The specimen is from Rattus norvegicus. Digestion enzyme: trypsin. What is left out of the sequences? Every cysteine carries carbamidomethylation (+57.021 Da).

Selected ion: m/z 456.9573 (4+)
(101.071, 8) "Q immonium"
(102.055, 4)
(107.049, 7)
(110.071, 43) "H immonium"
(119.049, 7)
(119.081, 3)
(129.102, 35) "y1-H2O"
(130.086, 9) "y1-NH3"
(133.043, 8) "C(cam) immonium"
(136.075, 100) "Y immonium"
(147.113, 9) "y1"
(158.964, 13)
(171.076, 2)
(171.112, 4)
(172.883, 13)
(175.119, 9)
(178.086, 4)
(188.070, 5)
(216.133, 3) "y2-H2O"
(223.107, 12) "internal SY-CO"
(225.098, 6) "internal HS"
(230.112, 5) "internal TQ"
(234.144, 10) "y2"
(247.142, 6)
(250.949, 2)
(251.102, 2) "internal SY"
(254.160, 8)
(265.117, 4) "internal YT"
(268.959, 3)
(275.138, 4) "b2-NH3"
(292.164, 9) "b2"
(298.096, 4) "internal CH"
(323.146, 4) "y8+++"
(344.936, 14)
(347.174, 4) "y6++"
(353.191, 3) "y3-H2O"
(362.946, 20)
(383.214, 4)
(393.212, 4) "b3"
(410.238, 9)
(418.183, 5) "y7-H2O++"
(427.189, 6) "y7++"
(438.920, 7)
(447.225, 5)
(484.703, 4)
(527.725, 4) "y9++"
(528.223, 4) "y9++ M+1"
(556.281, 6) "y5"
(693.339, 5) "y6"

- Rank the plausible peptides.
  KYTQSYSNCHGQHSK [firm, 99%]

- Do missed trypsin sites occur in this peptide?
  1, on the C-terminal side of K1.

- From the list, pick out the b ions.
  b2 and b3.